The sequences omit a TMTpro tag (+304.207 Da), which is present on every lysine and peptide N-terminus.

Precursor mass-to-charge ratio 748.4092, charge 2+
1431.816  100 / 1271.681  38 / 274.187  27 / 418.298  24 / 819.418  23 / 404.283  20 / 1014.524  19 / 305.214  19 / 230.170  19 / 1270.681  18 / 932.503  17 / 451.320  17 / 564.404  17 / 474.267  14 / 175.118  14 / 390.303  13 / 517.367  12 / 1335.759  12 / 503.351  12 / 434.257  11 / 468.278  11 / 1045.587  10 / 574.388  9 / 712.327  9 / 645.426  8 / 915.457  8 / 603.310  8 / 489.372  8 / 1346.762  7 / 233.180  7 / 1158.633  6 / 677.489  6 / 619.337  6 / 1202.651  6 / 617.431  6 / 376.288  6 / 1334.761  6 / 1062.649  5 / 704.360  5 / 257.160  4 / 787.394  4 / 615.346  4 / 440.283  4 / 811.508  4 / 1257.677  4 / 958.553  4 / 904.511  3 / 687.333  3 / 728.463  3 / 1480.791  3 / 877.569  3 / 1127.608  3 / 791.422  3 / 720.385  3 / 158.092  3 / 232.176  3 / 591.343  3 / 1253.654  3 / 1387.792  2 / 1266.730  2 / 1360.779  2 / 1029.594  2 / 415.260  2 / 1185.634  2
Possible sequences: {"IVQM(+15.99)TEAEVR": "99%"}
Monoisotopic mass: 1494.8037 Da
Explained intensity: 33%
Bond coverage: 8 of 9
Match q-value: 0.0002
Precursor neutral mass: 1494.804 Da
Order not fixed by the main ion series: A7-E8
Ion assignments: y1-NH3 158.092, y1 175.118, y2-NH3 257.160, y2 274.187, tag ion 305.214, a1 390.303, b1 418.298, y4 474.267, a2 489.372, b2 517.367, y5 603.310, a3 617.431, b3 645.426, y6-NH3 687.333, y6 704.360, b4-CH4SO 728.463, y7-CH4SO 787.394, y8-CH4SO 915.457, b6-CH4SO 958.553, y9-CH4SO 1014.524, b7-CH4SO 1029.594, b8-CH4SO 1158.633

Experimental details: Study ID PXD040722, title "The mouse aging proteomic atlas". Sample: Mus musculus. Sample conditions: strain: C57BL/6J; genotype: wild type; mixed in run: ages 6, 15, 24 and 30 months. Digestion: trypsin. For these measurements the instrument was Orbitrap Fusion Lumos.